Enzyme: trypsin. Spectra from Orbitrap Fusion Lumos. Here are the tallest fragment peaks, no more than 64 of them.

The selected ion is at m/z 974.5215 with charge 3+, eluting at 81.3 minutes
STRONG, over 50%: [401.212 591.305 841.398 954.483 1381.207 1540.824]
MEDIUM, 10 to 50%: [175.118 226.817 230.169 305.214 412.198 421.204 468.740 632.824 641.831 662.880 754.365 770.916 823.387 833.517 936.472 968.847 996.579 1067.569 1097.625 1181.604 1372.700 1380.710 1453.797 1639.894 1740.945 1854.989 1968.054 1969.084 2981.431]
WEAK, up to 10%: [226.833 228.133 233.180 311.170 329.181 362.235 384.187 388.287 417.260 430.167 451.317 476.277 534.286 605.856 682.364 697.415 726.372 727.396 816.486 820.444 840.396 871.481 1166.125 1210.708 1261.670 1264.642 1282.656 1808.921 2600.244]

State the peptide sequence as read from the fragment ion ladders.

Converting the precursor at m/z 974.5215 (3+) to neutral mass gives 2920.543 Da.

y series (read from the C-terminus; start 19.018, water plus a proton):
y1 175.118: +156.100 = R
y3 401.212: +226.094 = a gap (could be E + P, in either order)
y4 833.517: +432.305 = K(+304.21)
y5 996.579: +163.062 = Y
y6 1097.625: +101.046 = T
y7 1210.708: +113.083 = L/I
y9 1453.797: +243.089 = a gap (could be D + Q, or E + N, or G + W, in either order)
y10 1540.824: +87.027 = S
y11 1639.894: +99.070 = V
y12 1740.945: +101.051 = T
y13 1854.989: +114.044 = N
y14 1968.054: +113.065 = L/I
Step from the final y ion to the whole peptide (MH+): 953.50 = residues not identified by this step

b-ion series, N-terminus onward, starting at 1.007 (a proton):
b1 362.235: +361.228 = G with the terminal +304.21
b2 476.277: +114.042 = N
b3 591.305: +115.028 = D
b4 754.365: +163.060 = Y
b5 841.398: +87.033 = S
b6 954.483: +113.085 = L/I
b7 1067.569: +113.086 = L/I
b8 1181.604: +114.035 = N
b9 1282.656: +101.052 = T

Combined: [TMTpro]-GNDYSLLNTVS[gap 243.089]LTYK[TMTpro][gap 226.094]R. These steps give only the mass of each gap. L stands for leucine or isoleucine, which have the same mass.

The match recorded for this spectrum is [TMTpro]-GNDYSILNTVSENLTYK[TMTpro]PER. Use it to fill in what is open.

243.089: EN, 243.086 by calculation
226.094: PE, 226.095 by calculation
Its calculated mass is 2920.543 Da, and the precursor gives 2920.543.

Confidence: 0.99
What each peak is:
- y1, 175.118
- LN internal, 228.133
- intact tag, 305.214
- LNT-18 internal, 311.170
- LNT internal, 329.181
- b1, 362.235
- y3-17, 384.187
- y3, 401.212
- y4(2+), 417.260
- b2, 476.277
- b3, 591.305
- y7(2+), 605.856
- y8(2+), 662.880
- TYK[TMTpro] internal, 697.415
- a4, 726.372
- y9(2+), 727.396
- b4, 754.365
- y10(2+), 770.916
- y4-17, 816.486
- y11(2+), 820.444
- b5-18, 823.387
- y4, 833.517
- b5, 841.398
- b6-18, 936.472
- b6, 954.483
- p-17(3+), 968.847
- y5, 996.579
- b7, 1067.569
- y6, 1097.625
- y17(2+), 1166.125
- b8, 1181.604
- y7, 1210.708
- b9-18, 1264.642
- b9, 1282.656
- y9, 1453.797
- y10, 1540.824
- y11, 1639.894
- y12, 1740.945
- y13, 1854.989
- y14, 1968.054